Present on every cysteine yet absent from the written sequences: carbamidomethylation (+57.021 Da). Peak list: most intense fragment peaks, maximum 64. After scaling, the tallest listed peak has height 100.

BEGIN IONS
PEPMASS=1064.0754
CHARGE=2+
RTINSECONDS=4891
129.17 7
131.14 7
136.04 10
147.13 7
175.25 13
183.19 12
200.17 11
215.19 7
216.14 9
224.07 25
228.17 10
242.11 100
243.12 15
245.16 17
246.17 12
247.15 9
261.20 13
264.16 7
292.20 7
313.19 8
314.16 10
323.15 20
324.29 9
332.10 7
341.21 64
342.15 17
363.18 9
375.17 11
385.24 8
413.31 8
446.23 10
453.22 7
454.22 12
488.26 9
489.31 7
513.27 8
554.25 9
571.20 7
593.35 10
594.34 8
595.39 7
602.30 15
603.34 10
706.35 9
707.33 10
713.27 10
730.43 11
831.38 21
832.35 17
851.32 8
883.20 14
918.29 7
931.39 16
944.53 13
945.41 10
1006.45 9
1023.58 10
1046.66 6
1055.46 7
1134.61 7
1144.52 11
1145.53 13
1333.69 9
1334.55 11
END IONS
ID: (ac)-AQVINTNSLSLLTQNNLNK (prob. 0.99)
Modified residues: acetylation on the N-terminus
Molecular formula: C90H155N27O32
Calculated monoisotopic mass: 2126.1331 Da
Observed mass: 2126.136 Da
Identified fragments:
  129.17 y1-18
  147.13 y1
  224.07 b2-18
  242.11 b2
  261.20 y2
  313.19 a3
  323.15 b3-18
  341.21 b3
  454.22 b4
  488.26 y4
  602.30 y5
  713.27 y6-17
  730.43 y6
  831.38 y7
  944.53 y8
  945.41 y8 13C
  1144.52 y10

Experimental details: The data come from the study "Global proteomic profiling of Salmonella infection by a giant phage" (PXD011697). Material from Salmonella phage SPN3US was analysed. Cells pelleted, boiled in SDS buffer, separated on 12% SDS-PAGE, each lane cut into six slices, reduced (TCEP), alkylated (iodoacetamide), trypsin digested in gel; HPLC-ESI-MS/MS on Orbitrap Fusion Lumos. Sample details: material: cells; medium: M9CA medium with glucose. Digestion enzyme: trypsin. MS instrument: Orbitrap Fusion Lumos. Fragments were measured at unit resolution, so match them within 0.5 m/z.